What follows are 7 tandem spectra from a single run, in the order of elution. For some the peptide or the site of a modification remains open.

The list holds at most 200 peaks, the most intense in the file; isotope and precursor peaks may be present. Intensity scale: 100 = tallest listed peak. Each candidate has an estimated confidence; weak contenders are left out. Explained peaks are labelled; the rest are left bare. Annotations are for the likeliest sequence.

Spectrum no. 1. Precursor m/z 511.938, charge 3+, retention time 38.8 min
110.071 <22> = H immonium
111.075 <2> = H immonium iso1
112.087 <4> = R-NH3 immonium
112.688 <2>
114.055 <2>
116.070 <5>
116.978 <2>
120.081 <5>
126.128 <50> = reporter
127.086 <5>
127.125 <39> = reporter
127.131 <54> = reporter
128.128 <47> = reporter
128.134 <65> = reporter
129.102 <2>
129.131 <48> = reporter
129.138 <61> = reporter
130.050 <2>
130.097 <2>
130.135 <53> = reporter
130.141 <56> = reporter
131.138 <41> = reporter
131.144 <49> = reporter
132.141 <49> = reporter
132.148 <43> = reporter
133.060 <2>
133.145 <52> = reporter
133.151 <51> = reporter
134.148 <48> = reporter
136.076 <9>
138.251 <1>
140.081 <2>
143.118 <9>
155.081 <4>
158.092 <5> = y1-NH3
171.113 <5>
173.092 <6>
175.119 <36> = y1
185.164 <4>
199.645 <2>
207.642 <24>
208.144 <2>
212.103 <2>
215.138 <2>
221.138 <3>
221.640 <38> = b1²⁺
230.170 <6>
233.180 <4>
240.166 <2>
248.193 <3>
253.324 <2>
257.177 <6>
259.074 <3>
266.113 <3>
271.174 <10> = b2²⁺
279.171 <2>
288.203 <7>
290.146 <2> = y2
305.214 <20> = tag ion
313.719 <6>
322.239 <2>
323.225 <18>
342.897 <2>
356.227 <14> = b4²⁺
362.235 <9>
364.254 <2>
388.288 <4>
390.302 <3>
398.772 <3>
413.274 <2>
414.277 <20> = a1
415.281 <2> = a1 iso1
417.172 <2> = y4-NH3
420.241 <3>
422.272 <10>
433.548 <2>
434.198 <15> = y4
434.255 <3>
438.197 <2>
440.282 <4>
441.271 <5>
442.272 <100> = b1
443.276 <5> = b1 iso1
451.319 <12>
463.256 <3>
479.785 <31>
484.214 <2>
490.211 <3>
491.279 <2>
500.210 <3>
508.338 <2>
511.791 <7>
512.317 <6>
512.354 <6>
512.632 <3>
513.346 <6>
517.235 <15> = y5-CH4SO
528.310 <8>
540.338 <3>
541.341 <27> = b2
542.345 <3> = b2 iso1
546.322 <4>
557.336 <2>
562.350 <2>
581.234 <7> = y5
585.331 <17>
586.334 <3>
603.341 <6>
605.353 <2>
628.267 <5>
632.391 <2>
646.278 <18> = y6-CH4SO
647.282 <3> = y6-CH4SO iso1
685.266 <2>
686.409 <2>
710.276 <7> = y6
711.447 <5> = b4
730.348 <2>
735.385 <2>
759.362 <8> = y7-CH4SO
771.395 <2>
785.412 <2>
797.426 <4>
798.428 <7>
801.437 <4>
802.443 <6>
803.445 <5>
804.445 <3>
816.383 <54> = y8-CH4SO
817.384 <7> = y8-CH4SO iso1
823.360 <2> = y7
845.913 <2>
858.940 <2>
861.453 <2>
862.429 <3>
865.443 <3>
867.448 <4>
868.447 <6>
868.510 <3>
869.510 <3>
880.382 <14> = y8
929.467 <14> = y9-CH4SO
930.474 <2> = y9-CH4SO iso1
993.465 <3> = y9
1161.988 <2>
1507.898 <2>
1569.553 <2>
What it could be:
1. (tmtpro)-HVIGLQ(deam)M(ox)GSN(deam)R (prob. 99%)
Share of listed intensity explained: 75%; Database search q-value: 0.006

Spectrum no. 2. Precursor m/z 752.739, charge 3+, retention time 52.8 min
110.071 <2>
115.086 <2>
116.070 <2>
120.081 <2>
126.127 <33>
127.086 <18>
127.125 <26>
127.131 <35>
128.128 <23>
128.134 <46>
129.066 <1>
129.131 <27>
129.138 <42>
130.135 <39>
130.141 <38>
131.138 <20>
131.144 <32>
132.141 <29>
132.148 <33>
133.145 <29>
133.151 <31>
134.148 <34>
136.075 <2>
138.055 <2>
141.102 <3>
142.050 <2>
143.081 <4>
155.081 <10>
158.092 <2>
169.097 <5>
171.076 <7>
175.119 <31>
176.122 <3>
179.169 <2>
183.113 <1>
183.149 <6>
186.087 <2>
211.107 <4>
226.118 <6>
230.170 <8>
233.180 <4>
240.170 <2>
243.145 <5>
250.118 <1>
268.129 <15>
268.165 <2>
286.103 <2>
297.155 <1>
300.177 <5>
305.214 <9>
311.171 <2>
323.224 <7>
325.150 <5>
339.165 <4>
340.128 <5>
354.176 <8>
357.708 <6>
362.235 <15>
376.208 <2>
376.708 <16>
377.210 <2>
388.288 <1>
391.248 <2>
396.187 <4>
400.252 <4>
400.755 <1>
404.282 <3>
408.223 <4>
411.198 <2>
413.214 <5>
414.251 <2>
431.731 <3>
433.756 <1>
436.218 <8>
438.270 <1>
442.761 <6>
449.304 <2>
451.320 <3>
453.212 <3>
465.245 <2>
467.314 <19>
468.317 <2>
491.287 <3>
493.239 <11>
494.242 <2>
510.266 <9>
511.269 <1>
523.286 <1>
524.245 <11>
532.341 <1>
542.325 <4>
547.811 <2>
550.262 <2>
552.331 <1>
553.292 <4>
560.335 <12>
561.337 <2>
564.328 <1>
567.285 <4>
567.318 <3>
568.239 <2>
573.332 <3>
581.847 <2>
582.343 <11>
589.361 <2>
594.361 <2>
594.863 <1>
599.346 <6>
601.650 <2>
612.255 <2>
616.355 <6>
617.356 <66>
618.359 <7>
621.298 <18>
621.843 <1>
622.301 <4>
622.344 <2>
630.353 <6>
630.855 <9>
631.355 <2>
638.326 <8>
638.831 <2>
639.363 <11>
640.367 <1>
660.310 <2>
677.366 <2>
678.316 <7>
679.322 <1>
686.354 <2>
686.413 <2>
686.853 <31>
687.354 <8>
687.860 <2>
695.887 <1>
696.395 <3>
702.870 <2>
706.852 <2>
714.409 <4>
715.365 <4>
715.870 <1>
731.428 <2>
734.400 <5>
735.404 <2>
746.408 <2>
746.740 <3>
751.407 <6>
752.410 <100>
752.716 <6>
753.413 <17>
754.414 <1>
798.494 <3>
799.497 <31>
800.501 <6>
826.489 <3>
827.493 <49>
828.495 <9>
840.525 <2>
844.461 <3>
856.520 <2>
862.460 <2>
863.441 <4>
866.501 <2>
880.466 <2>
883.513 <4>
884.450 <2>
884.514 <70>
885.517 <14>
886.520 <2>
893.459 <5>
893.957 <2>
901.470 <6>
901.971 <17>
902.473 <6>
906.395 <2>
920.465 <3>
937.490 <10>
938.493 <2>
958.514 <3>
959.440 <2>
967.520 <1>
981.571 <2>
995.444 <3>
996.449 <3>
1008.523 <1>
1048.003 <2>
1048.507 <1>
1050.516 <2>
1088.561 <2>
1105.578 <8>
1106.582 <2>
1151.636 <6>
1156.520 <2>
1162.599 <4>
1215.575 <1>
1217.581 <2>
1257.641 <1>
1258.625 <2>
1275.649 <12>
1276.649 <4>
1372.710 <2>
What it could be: not identified

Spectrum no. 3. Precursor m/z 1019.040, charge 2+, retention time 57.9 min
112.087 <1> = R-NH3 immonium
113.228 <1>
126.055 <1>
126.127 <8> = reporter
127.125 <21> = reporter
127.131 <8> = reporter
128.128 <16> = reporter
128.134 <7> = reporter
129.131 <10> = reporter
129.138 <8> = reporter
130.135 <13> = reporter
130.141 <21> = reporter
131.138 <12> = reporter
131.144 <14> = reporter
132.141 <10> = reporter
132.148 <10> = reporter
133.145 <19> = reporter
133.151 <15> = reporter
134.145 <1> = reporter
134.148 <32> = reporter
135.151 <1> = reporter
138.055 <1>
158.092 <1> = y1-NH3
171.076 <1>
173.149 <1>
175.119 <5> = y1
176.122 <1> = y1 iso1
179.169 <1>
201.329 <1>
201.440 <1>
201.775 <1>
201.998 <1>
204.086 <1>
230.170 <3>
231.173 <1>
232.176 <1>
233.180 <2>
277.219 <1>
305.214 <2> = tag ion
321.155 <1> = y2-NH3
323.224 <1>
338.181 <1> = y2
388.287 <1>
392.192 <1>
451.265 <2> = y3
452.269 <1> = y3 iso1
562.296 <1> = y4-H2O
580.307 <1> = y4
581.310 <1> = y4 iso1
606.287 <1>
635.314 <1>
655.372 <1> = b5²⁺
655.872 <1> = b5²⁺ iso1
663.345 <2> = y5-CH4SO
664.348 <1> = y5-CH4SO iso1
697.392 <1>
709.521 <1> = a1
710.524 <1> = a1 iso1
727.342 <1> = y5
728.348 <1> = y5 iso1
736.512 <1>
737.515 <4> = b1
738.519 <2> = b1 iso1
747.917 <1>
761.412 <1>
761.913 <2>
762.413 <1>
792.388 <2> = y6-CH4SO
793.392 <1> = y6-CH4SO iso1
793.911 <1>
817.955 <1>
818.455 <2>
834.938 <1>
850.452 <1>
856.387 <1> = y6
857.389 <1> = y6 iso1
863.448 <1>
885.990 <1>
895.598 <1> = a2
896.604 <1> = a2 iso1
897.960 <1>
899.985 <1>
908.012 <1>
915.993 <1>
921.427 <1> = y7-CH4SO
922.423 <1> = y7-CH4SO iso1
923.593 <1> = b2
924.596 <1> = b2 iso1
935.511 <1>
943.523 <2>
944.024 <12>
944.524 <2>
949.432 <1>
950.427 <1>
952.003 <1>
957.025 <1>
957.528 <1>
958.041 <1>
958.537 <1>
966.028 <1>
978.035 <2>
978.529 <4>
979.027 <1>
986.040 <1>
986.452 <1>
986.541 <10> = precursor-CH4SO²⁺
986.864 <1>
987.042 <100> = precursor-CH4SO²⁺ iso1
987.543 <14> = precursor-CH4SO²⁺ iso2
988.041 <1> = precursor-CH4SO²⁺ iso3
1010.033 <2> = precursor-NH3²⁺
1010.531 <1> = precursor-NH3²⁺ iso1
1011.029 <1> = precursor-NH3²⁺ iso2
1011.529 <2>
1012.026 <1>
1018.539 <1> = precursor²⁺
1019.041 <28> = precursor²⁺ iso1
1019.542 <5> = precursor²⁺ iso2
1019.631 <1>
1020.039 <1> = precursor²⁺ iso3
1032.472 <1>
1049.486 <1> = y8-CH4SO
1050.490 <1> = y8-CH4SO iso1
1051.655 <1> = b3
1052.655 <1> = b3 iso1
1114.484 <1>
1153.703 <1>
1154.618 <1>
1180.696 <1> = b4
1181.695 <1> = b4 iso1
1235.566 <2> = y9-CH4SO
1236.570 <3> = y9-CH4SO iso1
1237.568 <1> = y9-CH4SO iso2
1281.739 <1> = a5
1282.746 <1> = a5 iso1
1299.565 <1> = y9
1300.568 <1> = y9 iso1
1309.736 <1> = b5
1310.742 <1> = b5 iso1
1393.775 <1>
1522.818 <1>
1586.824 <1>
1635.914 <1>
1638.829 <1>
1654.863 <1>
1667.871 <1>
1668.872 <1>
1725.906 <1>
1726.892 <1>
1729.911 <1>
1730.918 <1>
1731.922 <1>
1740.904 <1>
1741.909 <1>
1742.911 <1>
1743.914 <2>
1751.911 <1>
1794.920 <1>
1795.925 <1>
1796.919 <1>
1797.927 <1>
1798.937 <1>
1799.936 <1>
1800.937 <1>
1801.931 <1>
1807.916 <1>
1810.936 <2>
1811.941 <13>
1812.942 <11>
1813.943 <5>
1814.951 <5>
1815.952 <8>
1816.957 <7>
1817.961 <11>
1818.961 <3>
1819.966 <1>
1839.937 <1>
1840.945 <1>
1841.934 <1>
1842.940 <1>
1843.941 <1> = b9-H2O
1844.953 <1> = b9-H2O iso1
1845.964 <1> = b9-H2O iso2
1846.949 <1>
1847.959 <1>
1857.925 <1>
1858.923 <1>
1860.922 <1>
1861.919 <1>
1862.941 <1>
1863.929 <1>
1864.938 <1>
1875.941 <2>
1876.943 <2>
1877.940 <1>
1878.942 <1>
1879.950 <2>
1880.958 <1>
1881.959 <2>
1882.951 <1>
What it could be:
1. (tmtpro)-K(tmtpro)WQEEM(ox)ELYR picked at isotope +1 (prob. 90%)
Share of listed intensity explained: 73%; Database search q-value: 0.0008

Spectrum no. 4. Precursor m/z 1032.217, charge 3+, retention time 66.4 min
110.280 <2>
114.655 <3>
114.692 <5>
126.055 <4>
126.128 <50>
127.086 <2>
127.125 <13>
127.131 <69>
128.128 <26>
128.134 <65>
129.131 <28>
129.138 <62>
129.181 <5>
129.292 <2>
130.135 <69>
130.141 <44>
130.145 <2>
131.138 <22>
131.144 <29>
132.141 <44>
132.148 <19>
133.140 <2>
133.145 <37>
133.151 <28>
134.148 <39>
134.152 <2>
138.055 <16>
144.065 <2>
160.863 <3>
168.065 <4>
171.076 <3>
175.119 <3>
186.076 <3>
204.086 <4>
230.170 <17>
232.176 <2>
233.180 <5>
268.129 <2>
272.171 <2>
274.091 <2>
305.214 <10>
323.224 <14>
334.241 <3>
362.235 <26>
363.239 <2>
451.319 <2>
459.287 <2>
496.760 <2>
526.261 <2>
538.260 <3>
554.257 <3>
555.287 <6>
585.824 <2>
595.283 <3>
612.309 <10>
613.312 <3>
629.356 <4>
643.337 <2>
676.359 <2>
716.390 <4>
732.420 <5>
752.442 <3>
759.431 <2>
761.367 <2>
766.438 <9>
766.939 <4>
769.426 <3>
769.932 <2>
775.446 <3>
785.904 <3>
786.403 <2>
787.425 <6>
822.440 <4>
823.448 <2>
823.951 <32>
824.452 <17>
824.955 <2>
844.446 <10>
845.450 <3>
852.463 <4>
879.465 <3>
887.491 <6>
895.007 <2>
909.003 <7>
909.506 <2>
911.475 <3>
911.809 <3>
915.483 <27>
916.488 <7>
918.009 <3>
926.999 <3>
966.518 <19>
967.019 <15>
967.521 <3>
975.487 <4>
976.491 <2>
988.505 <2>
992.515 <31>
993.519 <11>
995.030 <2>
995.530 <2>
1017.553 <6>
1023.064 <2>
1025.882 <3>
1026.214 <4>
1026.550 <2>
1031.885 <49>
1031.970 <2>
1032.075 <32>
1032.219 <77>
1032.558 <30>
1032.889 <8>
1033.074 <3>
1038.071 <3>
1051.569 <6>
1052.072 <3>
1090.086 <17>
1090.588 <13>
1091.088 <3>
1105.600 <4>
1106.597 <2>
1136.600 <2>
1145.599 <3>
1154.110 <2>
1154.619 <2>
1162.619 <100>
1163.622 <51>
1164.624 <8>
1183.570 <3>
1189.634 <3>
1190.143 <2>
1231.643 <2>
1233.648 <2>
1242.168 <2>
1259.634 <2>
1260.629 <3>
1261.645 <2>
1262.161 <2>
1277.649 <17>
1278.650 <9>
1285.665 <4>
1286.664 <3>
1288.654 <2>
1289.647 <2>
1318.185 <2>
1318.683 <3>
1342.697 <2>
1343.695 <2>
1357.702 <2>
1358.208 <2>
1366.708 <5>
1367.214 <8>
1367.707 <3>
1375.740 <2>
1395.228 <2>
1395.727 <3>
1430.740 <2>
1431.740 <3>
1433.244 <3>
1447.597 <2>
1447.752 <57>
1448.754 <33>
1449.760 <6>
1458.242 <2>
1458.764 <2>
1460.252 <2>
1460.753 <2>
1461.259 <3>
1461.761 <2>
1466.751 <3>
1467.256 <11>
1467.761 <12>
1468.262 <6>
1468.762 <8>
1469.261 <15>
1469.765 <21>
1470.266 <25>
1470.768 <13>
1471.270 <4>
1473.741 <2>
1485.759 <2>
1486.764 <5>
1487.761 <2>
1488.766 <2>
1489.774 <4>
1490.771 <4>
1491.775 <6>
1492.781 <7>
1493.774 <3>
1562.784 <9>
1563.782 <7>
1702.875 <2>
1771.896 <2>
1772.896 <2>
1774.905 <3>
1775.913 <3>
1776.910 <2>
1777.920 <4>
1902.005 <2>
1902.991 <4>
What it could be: no peptide assigned

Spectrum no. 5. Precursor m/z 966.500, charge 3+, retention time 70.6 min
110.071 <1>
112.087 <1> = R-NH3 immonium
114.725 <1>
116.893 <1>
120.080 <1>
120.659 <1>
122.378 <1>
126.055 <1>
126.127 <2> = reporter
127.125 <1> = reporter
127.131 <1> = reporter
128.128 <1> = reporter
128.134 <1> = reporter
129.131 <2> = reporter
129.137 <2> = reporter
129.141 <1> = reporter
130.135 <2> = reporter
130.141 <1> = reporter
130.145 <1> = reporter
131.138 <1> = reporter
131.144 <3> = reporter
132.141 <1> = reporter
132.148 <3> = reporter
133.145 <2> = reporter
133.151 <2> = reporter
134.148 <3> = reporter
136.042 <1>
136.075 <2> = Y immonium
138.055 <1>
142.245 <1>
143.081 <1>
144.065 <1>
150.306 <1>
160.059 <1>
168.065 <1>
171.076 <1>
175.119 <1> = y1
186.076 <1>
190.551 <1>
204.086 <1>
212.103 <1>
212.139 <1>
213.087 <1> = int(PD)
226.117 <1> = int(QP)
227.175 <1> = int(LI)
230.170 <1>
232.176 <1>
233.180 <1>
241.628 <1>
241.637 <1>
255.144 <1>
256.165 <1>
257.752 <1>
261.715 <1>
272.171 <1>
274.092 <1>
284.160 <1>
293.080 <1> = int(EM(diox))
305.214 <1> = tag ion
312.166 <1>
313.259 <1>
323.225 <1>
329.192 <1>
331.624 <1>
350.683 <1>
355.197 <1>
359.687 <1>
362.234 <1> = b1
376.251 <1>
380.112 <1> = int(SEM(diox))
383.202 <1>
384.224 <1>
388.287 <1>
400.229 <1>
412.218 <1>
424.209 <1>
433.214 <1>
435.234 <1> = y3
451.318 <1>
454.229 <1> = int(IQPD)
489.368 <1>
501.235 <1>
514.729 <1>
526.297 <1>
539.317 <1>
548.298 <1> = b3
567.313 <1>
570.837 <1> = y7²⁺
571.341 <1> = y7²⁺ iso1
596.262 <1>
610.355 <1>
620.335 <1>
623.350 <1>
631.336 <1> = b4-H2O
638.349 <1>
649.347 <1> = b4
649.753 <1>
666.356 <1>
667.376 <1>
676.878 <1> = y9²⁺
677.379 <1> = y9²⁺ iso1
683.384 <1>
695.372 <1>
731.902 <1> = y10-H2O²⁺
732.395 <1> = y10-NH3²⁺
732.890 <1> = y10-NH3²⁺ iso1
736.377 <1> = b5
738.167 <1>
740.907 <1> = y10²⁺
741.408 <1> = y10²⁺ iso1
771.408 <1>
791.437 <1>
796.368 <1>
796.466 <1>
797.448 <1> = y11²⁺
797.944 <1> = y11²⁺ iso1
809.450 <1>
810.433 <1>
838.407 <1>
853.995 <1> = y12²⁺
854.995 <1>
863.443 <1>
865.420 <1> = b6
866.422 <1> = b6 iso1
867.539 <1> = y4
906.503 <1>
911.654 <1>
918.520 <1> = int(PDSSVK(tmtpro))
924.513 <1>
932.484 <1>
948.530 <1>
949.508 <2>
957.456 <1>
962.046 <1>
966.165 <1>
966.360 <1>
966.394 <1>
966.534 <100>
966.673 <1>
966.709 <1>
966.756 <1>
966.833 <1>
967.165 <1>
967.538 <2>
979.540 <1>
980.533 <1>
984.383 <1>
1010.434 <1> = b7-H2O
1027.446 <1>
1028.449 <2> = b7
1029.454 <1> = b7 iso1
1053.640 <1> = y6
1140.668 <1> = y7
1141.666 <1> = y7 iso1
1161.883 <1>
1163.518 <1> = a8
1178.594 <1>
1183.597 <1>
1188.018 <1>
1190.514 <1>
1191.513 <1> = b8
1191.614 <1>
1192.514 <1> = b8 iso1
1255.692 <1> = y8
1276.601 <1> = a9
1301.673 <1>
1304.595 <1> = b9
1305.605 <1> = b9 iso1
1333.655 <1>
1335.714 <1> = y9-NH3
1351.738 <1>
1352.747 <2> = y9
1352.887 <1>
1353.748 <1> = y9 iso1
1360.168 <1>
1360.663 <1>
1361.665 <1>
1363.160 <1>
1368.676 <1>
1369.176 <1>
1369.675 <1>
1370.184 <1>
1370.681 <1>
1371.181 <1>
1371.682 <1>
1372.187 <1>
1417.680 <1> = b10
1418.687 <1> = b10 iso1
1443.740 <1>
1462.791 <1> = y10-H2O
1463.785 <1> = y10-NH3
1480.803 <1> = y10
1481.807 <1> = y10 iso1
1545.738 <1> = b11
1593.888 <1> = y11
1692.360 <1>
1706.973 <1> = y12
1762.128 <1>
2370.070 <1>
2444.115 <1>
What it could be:
1. (tmtpro)-GGETSEM(diox)YLIQPDSSVK(tmtpro)PYR (prob. 90%)
Share of listed intensity explained: 28%; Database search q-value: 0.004

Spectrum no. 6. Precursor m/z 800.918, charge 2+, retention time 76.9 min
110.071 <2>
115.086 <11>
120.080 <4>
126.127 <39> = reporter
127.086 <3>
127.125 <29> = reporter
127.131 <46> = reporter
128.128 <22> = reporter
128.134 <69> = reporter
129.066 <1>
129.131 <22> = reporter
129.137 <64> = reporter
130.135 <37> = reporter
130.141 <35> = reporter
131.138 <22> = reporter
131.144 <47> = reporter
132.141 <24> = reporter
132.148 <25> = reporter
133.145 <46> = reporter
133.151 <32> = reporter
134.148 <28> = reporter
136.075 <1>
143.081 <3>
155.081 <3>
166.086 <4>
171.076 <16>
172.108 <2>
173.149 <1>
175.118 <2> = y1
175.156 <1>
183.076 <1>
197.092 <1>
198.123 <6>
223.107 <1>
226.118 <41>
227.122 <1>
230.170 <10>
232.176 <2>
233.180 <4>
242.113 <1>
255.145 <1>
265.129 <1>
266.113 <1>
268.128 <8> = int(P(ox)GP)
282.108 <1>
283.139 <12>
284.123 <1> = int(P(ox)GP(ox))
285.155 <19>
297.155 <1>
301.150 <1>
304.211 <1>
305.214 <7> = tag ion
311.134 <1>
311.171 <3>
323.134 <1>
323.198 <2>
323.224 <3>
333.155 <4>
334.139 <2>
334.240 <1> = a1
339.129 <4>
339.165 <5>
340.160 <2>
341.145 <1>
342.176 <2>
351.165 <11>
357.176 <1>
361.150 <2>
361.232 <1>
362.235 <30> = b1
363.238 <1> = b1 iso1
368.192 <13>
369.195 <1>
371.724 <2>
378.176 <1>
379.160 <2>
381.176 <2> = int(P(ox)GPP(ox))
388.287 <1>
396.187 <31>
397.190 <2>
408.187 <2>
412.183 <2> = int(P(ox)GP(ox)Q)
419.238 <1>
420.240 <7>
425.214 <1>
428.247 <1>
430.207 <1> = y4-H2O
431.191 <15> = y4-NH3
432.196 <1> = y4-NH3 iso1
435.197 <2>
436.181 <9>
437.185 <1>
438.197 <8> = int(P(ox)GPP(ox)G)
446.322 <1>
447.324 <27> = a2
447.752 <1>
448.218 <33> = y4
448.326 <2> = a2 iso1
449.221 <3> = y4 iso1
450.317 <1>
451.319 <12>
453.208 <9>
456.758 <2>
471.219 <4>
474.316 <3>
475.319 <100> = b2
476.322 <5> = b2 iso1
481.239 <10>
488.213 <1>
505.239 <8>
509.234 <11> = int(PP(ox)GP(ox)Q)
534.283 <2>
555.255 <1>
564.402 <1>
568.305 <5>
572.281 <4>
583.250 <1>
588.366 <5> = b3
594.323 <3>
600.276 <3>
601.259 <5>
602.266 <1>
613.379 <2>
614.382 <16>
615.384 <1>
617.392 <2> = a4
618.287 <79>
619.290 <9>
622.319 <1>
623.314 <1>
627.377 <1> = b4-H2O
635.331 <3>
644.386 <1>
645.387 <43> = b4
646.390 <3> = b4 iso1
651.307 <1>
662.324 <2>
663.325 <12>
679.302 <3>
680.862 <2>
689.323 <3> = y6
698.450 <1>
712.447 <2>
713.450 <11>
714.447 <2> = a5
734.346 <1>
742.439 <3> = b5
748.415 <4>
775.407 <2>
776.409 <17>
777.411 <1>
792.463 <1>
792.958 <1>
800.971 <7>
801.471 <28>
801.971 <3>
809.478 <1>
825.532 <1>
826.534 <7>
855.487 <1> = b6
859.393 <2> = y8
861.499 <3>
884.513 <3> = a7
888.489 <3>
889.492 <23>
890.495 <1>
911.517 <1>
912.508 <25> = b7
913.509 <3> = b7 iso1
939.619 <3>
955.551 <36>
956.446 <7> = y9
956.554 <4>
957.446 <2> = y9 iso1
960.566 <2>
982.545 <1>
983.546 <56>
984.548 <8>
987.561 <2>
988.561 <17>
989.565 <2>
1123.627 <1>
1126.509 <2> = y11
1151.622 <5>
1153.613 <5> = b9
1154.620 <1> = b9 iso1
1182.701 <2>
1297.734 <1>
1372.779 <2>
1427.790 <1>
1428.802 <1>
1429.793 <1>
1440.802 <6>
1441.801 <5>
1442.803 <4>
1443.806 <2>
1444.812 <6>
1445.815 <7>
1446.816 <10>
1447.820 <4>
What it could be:
1. (tmtpro)-GLP(ox)GPP(ox)GP(ox)QGESR (prob. 45%)
2. other (prob. 55%)

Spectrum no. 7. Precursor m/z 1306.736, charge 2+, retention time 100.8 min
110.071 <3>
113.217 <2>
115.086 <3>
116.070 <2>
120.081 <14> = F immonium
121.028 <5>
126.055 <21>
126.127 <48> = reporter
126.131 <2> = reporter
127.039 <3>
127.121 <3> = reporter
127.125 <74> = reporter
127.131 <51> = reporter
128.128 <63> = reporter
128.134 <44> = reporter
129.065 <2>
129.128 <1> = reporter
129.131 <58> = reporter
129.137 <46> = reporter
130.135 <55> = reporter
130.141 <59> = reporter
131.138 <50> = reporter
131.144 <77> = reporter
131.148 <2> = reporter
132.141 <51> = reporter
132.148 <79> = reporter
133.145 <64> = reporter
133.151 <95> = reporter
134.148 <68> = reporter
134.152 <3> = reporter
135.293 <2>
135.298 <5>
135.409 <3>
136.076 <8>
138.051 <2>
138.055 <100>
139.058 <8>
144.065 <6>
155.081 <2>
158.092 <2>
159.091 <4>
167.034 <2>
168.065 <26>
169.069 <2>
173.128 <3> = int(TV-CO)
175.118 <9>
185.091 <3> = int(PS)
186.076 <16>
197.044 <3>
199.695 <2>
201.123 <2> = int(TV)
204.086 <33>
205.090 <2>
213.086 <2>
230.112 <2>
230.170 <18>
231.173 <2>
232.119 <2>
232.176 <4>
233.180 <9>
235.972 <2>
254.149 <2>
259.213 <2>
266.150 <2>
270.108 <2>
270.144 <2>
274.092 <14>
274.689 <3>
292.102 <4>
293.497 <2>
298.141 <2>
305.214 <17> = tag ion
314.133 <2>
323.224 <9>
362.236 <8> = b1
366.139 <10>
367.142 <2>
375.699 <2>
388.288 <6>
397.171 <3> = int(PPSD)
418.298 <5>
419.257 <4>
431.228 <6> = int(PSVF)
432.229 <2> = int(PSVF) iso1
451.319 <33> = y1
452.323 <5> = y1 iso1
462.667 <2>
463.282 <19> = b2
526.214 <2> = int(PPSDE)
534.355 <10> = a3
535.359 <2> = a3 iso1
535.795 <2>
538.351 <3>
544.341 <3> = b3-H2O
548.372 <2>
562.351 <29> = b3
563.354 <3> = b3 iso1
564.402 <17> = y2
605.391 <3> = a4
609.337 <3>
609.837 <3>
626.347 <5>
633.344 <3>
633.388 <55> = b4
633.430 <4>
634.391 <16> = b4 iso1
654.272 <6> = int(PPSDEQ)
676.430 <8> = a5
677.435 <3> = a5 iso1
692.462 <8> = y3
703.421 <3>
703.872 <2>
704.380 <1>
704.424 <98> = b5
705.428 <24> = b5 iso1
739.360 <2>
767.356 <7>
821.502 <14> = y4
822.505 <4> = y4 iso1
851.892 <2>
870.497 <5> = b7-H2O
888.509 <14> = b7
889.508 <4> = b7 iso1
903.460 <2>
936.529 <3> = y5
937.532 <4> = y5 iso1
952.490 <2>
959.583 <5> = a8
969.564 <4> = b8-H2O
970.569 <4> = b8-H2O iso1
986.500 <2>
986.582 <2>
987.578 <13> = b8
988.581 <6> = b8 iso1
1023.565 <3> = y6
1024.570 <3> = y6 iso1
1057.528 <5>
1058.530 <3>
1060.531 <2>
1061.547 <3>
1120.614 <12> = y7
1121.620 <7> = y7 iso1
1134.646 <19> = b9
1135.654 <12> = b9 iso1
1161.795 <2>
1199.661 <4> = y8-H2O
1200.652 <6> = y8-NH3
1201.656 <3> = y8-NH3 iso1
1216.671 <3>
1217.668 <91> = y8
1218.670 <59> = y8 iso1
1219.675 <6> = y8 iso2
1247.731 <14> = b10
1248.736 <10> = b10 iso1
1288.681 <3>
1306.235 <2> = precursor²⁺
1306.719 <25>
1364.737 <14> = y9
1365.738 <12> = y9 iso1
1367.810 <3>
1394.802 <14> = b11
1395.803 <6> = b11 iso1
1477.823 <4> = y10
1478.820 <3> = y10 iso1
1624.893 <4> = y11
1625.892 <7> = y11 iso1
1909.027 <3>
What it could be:
1. (tmtpro)-GTVAAPSVFIFPPSDEQLK(tmtpro) picked at isotope +1 (prob. 99%)
Share of listed intensity explained: 78%; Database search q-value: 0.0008

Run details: Species sampled: Homo sapiens. Digestion: trypsin. Instrument = Orbitrap Exploris 480; fragmentation = HCD.